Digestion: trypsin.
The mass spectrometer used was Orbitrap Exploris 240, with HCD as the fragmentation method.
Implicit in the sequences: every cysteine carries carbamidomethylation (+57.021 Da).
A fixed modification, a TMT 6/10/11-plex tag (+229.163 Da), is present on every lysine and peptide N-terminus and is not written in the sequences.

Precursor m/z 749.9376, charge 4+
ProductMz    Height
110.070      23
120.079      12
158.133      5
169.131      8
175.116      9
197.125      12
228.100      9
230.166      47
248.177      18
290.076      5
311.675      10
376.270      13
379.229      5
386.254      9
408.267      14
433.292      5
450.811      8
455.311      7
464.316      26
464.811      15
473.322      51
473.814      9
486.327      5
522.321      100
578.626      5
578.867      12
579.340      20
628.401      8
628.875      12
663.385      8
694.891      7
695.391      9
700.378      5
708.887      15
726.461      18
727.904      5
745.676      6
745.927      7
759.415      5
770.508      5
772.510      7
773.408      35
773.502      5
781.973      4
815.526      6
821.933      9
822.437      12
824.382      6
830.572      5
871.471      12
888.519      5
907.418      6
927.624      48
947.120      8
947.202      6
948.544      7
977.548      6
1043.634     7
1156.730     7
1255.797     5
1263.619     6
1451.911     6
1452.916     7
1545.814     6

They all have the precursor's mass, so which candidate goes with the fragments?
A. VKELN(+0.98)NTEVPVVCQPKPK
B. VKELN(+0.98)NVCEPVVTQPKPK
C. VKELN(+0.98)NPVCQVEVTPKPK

Choice B (VKELN(+0.98)NVCEPVVTQPKPK). Counting the matched b and y ions gives 12 for A, 24 for B and 12 for C.

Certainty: almost certain, 99%
What each peak is: internal-PV-CO 169.131; internal-PV 197.125; tag ion 230.166; internal-CE 290.076; y1+ 376.270; b3++ 408.267; y2-H2O+ 455.311; y4++ 464.316; b4++ 464.811; y2+ 473.322; b5++ 522.321; y6++ 578.867; b6++ 579.340; y7++ 628.401; b7++ 628.875; b8-NH3++ 700.378; b8++ 708.887; y9++ 726.461; p-NH3++++ 745.676; p-NH3++++ M+1 745.927; b9++ 773.408; y10-H2O++ 781.973; b3+ 815.526; b10++ 821.933; b10++ M+1 822.437; y3+ 830.572; b11++ 871.471; y4+ 927.624; y13++ 977.548; b5+ 1043.634; y6+ 1156.730; y7+ 1255.797; y9+ 1451.911; y9+ M+1 1452.916; b9+ 1545.814